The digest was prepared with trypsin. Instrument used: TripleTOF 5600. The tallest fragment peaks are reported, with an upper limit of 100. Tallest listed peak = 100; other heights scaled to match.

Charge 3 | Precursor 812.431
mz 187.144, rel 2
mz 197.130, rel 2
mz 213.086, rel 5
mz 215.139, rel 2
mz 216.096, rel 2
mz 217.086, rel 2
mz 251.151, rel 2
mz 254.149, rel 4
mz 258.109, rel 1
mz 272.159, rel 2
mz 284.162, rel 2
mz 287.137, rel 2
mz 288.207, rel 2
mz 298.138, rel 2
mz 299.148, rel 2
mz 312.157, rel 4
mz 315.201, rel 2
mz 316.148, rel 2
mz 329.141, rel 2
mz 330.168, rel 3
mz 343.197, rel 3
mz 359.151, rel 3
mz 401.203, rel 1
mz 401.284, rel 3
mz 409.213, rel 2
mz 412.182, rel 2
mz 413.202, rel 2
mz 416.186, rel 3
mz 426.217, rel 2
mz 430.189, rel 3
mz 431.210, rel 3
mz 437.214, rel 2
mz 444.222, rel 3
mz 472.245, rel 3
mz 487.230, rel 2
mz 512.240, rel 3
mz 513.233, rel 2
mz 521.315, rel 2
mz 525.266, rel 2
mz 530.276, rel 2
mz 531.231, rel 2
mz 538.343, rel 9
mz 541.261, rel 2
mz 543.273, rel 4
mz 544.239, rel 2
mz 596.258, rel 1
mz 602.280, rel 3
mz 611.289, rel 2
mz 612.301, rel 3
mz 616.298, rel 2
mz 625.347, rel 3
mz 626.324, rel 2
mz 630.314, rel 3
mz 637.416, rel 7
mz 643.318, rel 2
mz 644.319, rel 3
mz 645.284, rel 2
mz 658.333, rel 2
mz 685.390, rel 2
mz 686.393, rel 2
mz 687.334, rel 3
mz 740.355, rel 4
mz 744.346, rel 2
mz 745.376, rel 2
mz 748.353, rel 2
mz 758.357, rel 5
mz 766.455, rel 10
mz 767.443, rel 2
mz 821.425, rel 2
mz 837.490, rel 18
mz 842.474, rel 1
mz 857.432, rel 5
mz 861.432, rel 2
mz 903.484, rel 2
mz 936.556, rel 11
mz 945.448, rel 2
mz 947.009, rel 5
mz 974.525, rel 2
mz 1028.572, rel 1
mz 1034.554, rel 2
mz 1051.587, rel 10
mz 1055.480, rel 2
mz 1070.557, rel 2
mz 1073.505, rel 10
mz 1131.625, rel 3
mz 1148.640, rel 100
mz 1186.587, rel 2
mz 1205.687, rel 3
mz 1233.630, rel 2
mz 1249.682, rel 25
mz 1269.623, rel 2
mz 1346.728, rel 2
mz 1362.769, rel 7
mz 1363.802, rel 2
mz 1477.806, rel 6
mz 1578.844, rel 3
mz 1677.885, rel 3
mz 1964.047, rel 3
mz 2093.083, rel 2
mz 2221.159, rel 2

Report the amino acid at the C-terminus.
Arginine, R.

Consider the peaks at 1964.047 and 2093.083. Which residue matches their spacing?
The spacing comes out at 129.036. That corresponds to glutamate (E), residue mass 129.043.

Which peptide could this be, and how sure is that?
LTGAEASGAVTDITPDVAEVHLLR
Confidence: 0.99

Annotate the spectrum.
| m/z | ion |
|---|---|
| 187.144 | a2 |
| 197.130 | b2-H2O |
| 213.086 | int. PD |
| 215.139 | b2 |
| 216.096 | int. ASG |
| 251.151 | int. HL |
| 254.149 | b3-H2O |
| 258.109 | int. GAE |
| 272.159 | b3 |
| 288.207 | y2 |
| 298.138 | int. VTD-H2O |
| 312.157 | int. PDV |
| 315.201 | a4 |
| 316.148 | int. VTD |
| 330.168 | int. TDI |
| 343.197 | b4 |
| 401.284 | y3 |
| 413.202 | int. TPDV |
| 431.210 | int. TDIT |
| 437.214 | int. AEVH |
| 472.245 | b5 |
| 521.315 | y4-NH3 |
| 525.266 | b6-H2O |
| 538.343 | y4 |
| 543.273 | b6 |
| 612.301 | b7-H2O |
| 625.347 | y11²⁺ |
| 630.314 | b7 |
| 637.416 | y5 |
| 687.334 | b8 |
| 740.355 | b9-H2O |
| 758.357 | b9 |
| 766.455 | y6 |
| 837.490 | y7 |
| 857.432 | b10 |
| 903.484 | y17²⁺ |
| 936.556 | y8 |
| 947.009 | y18²⁺ |
| 1034.554 | y9-NH3 |
| 1051.587 | y9 |
| 1055.480 | b12-H2O |
| 1073.505 | b12 |
| 1131.625 | y10-NH3 |
| 1148.640 | y10 |
| 1186.587 | b13 |
| 1249.682 | y11 |
| 1269.623 | b14-H2O |
| 1362.769 | y12 |
| 1477.806 | y13 |
| 1578.844 | y14 |
| 1677.885 | y15 |
| 1964.047 | y19 |
| 2093.083 | y20 |
| 2221.159 | y22 |

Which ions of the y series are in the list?
y2, y3, y4, y5, y6, y7, y8, y9, y10, y11, y12, y13, y14, y15, y17, y18, y19, y20 and y22.

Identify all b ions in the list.
b2, b3, b4, b5, b6, b7, b8, b9, b10, b12 and b13.

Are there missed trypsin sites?
No site was missed.

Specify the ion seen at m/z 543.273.
That's b6 at m/z 543.273, in other words the first 6 residues (LTGAEA), charge 1+.